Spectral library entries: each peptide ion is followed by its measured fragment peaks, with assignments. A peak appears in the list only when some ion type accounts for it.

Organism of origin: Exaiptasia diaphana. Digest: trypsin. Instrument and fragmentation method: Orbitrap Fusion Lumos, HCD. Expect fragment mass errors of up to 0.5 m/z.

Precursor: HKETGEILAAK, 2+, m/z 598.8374
[129.10] 100 [y1-H2O]; [147.11] 35 [y1]; [201.14] 19 [y2-NH3]; [218.15] 20 [y2]; [266.19] 24 [b2]; [455.03] 19 [b8^2]; [526.07] 19 [b10^2]; [530.41] 37 [y10^2]; [553.19] 19 [b5]; [589.55] 47 [parent-H2O^2];
[802.35] 19 [y8]; [931.40] 54 [y9]; [932.40] 27 [y9 M+1]; [1059.50] 20 [y10]
Estimated probability: 99%

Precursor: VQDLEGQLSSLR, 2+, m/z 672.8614
[175.07] 16 [y1]; [211.06] 18 [b2-NH3]; [228.07] 42 [b2]; [343.14] 40 [b3]; [357.15] 13 [y3-H2O]; [428.19] 11 [a4]; [462.17] 22 [y4]; [575.35] 20 [y5]; [614.22] 15 [a6 or y11-H2O^2]; [760.29] 61 [y7];
[761.22] 23 [y7 M+1]; [889.35] 64 [y8]; [890.33] 29 [y8 M+1]; [1002.43] 28 [y9]; [1003.39] 15 [y9 M+1]; [1117.39] 100 [y10]; [1118.40] 57 [y10 M+1]
Estimated probability: 99%

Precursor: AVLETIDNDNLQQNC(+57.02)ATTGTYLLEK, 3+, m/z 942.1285
[129.02] 41 [y1-H2O]; [143.11] 47 [a2]; [147.09] 33 [y1]; [171.03] 63 [b2]; [284.07] 34 [b3]; [389.15] 47 [y3]; [502.21] 44 [y4]; [514.18] 54 [b5]; [823.32] 59 [y7]; [924.43] 77 [y8];
[925.37] 46 [y8 M+1]; [1025.38] 100 [y9]; [1096.43] 62 [y10]; [1097.39] 48 [y10 M+1]; [1198.41] 32 [b11]; [1256.49] 32 [y11]
Estimated probability: 99%

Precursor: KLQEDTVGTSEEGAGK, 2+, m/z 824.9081
[129.06] 100 [y1-H2O]; [204.08] 50 [y2]; [242.19] 33 [b2]; [332.13] 44 [y4]; [614.23] 33 [b5]; [677.31] 57 [y7]; [704.18] 34 [y14^2]; [815.60] 39 [parent-H2O^2]; [835.29] 88 [y9]; [836.28] 37 [y9 M+1];
[1035.32] 32 [y11]; [1150.44] 38 [y12]
Estimated probability: 99%